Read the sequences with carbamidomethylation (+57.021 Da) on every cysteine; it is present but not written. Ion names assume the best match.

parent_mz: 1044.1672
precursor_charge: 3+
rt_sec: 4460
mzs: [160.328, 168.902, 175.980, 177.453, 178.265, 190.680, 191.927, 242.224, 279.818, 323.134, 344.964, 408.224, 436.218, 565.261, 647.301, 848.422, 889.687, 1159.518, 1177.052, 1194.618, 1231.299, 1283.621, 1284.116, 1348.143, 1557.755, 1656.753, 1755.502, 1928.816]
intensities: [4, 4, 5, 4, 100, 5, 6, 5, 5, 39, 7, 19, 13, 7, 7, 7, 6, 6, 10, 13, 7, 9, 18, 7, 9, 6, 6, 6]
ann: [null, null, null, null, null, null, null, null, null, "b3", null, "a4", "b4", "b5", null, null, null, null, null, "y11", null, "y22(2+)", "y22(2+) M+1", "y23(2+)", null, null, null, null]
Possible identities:
1. [Gln->pyro-Glu]-QPNLETINLEWDHPEHPNGIMTGYTLK (uncertain, 60%)

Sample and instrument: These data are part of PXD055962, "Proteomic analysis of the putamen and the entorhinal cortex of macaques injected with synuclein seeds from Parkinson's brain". Sample details: organism: Papio (baboon). The digesting enzyme was trypsin. MS2 spectra: HCD, acquired on Orbitrap Fusion Lumos.